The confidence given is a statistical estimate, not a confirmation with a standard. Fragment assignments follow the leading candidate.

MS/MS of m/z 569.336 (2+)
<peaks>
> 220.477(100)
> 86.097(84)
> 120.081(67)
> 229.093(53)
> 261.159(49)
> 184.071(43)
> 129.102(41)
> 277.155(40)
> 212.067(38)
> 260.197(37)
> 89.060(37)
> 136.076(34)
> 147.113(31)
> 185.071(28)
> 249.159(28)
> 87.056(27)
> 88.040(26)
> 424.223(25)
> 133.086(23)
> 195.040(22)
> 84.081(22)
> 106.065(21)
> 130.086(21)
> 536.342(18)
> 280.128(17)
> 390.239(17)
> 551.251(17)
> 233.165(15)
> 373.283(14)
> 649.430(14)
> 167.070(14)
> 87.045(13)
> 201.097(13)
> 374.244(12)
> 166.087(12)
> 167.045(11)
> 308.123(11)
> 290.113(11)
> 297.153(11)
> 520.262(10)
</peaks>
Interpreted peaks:
m/z 84.081: immonium K-NH3
m/z 86.097: immonium L/I
m/z 87.056: a1
m/z 120.081: immonium F
m/z 129.102: y1-H2O
m/z 130.086: y1-NH3
m/z 136.076: immonium Y
m/z 147.113: y1
m/z 201.097: a2
m/z 212.067: b2-NH3
m/z 229.093: b2
m/z 233.165: int(LF-CO)
m/z 249.159: int(LY-CO)
m/z 260.197: y2
m/z 261.159: int(LF)
m/z 277.155: int(LY)
m/z 373.283: y3
m/z 374.244: int(LFL)
m/z 390.239: y6-NH3^2
m/z 424.223: int(FLY)
m/z 536.342: y4
m/z 649.430: y5
What it could be:
1) NNLFLYILK - 99%
PTMs: none | Elemental formula: C56H88N12O13 | Explained intensity: 62% | Bonds covered: 6 of 8 | Organism: Plasmodium falciparum | Neutral mass: 1136.657 Da | Residues the ladder does not order: L3-F4

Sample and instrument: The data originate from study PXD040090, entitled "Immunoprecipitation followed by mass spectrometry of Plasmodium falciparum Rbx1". Source species: Plasmodium falciparum 3D7. Sample conditions: genotype: episomal PfRbx1-myc expression; treatment: Myc-Trap immunoprecipitation; extract: anti-Myc immunoprecipitate eluate. The digest was prepared with trypsin. Instrument used: Q Exactive HF. Fragmentation used: HCD.